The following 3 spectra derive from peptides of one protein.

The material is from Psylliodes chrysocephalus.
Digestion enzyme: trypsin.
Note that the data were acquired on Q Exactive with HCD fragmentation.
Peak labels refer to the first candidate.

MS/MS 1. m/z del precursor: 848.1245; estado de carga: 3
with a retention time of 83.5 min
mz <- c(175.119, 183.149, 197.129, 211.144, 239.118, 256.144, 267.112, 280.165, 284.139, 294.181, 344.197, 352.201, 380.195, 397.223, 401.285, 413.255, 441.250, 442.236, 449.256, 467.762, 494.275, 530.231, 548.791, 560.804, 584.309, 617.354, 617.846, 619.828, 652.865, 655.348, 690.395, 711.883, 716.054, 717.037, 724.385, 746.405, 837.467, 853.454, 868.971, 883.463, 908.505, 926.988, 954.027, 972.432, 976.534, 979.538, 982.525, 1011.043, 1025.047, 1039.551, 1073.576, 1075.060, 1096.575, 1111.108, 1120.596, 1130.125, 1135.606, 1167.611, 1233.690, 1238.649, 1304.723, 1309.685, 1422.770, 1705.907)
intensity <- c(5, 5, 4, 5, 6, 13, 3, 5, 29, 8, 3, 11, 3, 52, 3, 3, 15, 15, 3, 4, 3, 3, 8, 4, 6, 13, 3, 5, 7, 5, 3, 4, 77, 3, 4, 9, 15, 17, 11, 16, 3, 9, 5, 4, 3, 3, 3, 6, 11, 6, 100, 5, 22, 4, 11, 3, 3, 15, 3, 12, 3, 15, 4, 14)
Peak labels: y1 = 175.119; int. PI-CO = 183.149; int. PV = 197.129; int. PI = 211.144; a2 = 256.144; b2 = 284.139; int. PPV = 294.181; int. PVF = 344.197; b3 = 397.223; y3 = 401.285; int. PPVF = 441.250; y7^2+ = 442.236; b4 = 494.275; y10^2+ = 548.791; y11^2+ = 584.309; y12^2+ = 619.828; y13^2+ = 655.348; b6 = 690.395; y14^2+ = 711.883; y20^3+ = 716.054; int. PPVFPW = 724.385; y6 = 746.405; b7 = 837.467; y16^2+ = 853.454; y7 = 883.463; y17^2+ = 926.988; y8 = 982.525; y19^2+ = 1025.047; y9 = 1039.551; y20^2+ = 1073.576; y10 = 1096.575; b9 = 1120.596; y21^2+ = 1130.125; y11 = 1167.611; b10 = 1233.690; y12 = 1238.649; b11 = 1304.723; y13 = 1309.685; y14 = 1422.770; y16 = 1705.907
Proposed peptides:
1. WPIPPVFPWLAAAGGVHESELLR - confident, 98%

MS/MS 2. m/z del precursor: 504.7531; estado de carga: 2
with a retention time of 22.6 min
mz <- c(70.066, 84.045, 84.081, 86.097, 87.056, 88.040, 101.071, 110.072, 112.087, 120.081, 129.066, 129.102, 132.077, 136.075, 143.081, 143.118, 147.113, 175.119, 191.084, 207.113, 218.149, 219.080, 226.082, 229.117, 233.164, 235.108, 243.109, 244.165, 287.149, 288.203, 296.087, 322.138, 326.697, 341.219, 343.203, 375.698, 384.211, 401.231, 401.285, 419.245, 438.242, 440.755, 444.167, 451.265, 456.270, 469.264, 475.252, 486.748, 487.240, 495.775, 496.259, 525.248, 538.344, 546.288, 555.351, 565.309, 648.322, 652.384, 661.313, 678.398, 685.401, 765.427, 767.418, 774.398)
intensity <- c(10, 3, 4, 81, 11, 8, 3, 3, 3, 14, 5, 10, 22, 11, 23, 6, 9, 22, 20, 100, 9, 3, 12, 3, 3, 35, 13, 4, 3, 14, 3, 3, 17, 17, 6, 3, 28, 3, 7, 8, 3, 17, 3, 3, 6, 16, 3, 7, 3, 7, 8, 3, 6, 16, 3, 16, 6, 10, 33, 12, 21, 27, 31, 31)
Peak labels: Imm-E-H2O = 84.045; Imm-K-NH3 = 84.081; Imm-L/I = 86.097; Imm-D = 88.040; Imm-Q = 101.071; Imm-F = 120.081; y1-H2O = 129.102; y1 = 147.113; a2 = 207.113; y2 = 218.149; b2 = 235.108; y4 = 475.252; y5 = 546.288; y6 = 661.313; y7 = 774.398
Proposed peptides:
1. SFIDAQEAK - confident, 99%

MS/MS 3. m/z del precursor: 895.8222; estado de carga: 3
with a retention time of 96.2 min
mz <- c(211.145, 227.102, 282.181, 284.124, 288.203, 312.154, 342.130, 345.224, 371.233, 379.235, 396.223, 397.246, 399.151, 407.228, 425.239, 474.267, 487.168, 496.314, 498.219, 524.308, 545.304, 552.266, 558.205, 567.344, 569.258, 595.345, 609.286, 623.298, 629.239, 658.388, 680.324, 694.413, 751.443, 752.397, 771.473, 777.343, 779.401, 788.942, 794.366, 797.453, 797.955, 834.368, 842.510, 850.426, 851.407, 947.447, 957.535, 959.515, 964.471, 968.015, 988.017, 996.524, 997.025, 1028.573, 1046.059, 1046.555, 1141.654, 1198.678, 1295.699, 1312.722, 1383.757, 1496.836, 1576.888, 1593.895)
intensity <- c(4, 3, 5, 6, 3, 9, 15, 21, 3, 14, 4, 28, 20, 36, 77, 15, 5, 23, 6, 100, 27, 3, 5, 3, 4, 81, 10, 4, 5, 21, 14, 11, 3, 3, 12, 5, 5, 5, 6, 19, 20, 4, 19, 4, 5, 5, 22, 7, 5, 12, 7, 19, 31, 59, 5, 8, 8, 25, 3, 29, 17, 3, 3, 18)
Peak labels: int. PL = 211.145; int. PE = 227.102; int. PLA = 282.181; int. GPE = 284.124; y2 = 288.203; b3 = 312.154; int. PED = 342.130; y3 = 345.224; int. PLAN = 396.223; a4 = 397.246; int. GPED = 399.151; b4-H2O = 407.228; b4 = 425.239; y4 = 474.267; a5 = 496.314; b5 = 524.308; y5 = 545.304; int. PEDPL = 552.266; b6 = 595.345; y6 = 658.388; b7 = 694.413; y7 = 771.473; y16-NH3^2+ = 788.942; y16^2+ = 797.453; y16^2+ 13C = 797.955; y8 = 842.510; y9 = 957.535; b10-H2O = 959.515; y19^2+ = 968.015; y20-NH3^2+ = 988.017; y20^2+ = 996.524; y20^2+ 13C = 997.025; y10 = 1028.573; y21^2+ = 1046.059; y21^2+ 13C = 1046.555; y11 = 1141.654; y12 = 1198.678; y13-NH3 = 1295.699; y13 = 1312.722; y14 = 1383.757; y15 = 1496.836; y16 = 1593.895
Proposed peptides:
1. [Gln->pyro-Glu]-QISLVAVGPEDPLANGIADALLAEGIR - confident, 99%

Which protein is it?
Trifunctional purine biosynthetic protein adenosine-3 (PSYICH_LOCUS6474, A0A9P0CQ12).

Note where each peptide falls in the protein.
QISLVAVGPEDPLANGIADALLAEGIR (66-92), SFIDAQEAK (126-134), WPIPPVFPWLAAAGGVHESELLR (709-731).

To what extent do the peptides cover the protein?
6% (59 of 1004 residues).